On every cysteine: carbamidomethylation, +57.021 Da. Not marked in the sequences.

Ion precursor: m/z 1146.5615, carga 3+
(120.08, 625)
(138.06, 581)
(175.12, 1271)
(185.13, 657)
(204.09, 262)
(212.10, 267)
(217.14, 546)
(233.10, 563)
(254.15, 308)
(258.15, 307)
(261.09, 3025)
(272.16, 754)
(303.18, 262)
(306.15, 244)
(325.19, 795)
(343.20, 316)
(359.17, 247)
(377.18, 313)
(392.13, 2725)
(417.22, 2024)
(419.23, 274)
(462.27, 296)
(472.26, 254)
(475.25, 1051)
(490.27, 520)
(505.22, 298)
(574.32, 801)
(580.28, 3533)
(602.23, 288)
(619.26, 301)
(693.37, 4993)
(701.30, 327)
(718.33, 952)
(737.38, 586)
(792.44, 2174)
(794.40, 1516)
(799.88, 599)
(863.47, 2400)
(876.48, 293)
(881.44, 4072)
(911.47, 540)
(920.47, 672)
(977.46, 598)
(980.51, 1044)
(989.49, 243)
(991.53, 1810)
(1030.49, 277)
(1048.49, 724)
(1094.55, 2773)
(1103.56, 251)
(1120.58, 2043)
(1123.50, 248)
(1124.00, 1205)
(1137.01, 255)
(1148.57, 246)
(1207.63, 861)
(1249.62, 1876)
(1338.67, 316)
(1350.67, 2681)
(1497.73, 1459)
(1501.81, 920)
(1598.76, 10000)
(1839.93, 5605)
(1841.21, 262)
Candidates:
#1 CTANVTDTIPEPLRDRMEMINVSGYVAQEK	90%
Mods: only the fixed ones; Elemental formula: C144H237N41O50S3; Error: +5.9 ppm; Cleavages seen: 10 of 29; From protein: Lon protease homolog, mitochondrial (LONP1, P36776); Residues: 637-666; Observed mass: 3436.663 Da
What each peak is:
475.25: y4
574.32: y5
737.38: y6
794.40: y7
881.44: y8
980.51: y9
1094.55: y10
1207.63: y11
1338.67: y12
1598.76: y14
799.88: y14^2
258.15: y2-H2O
977.46: b17-NH3^2
359.17: internal-MIN
392.13: internal-MEM
505.22: internal-MEMI

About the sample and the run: This one is from Homo sapiens. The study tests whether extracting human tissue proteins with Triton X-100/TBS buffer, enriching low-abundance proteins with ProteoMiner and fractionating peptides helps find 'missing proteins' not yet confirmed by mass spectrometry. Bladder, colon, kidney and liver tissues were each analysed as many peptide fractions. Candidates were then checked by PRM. Recorded for this sample: material: kidney tissue; method: LC-MS/MS, Q Exactive HF. Fragmented by HCD.